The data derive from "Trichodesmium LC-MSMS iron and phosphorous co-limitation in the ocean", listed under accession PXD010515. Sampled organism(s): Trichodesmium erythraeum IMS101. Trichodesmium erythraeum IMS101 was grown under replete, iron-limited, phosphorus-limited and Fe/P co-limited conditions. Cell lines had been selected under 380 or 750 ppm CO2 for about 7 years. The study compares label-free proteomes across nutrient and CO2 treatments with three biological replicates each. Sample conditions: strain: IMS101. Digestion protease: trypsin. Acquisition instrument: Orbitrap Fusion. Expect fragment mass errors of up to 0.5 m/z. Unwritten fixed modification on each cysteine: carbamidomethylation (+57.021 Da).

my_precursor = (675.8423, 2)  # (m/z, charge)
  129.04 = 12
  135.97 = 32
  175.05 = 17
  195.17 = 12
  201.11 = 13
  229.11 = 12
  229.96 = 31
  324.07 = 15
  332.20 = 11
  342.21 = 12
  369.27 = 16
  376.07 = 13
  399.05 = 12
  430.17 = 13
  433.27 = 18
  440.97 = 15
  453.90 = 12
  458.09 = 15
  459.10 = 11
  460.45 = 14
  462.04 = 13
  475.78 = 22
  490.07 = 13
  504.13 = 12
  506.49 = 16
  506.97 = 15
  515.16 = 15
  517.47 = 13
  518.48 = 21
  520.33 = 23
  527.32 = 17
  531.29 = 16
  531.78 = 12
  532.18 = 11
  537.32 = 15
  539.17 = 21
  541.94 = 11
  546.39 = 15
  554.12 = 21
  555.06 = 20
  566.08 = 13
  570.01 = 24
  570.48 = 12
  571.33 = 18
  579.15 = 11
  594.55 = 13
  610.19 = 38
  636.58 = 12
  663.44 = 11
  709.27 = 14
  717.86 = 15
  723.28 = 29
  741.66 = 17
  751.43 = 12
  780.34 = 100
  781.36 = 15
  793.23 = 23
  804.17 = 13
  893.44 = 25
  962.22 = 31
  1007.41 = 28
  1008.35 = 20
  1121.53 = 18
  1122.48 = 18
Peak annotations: 135.97 -> immonium Y, 175.05 -> y1, 229.96 -> b2, 376.07 -> y3, 430.17 -> a4, 458.09 -> b4, 539.17 -> y4, 554.12 -> b5-NH3, 571.33 -> b5, 610.19 -> y5, 723.28 -> y6, 780.34 -> y7, 781.36 -> y7+i, 893.44 -> y8, 1007.41 -> y9, 1008.35 -> y9+i, 1121.53 -> y10
Putative peptide: TQNNLGLAYSNR
Chance of being right: 50%
Close rivals: TQNNLGIAYSNR - 50%